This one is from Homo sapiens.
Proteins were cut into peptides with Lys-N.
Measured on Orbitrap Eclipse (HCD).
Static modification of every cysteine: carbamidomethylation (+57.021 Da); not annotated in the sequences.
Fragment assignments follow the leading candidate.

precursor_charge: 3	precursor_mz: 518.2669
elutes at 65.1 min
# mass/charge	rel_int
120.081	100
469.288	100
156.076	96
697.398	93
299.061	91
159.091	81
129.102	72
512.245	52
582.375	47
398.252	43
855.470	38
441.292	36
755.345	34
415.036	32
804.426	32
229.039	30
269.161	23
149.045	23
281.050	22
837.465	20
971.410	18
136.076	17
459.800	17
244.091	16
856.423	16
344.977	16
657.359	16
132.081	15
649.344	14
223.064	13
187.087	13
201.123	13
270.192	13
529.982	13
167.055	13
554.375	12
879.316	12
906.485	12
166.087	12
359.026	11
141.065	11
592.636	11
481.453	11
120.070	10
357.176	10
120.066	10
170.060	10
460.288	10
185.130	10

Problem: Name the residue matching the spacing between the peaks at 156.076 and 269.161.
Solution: A residue mass of 113.084, that of leucine or isoleucine (L/I), matches the observed gap of 113.085.

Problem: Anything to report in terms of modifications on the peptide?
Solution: None to report.

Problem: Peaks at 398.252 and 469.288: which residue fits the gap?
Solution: Delta = 71.036; match: alanine (A) (residue mass 71.037).

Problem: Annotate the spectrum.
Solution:
- 156.076: y1 +H
- 269.161: y2 +L
- 512.245: y4 +NE
- 755.345: y6 +GW
- 971.410: y8 +DT
- 270.192: b2 +RL
- 398.252: b3 +Q
- 469.288: b4 +A
- 582.375: b5 +L
- 697.398: b6 +D
- 855.470: b8 +TG
- 837.465: b8-H2O
- 441.292: a4
- 554.375: a5
- 185.130: internal AL
- 244.091: internal NE
- 357.176: internal NEL
- 159.091: immonium W

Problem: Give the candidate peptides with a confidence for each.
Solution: RLQALDTGWNELH - secure

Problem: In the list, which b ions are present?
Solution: b2, b3, b4, b5, b6 and b8.

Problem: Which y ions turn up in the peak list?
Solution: y1, y2, y4, y6 and y8.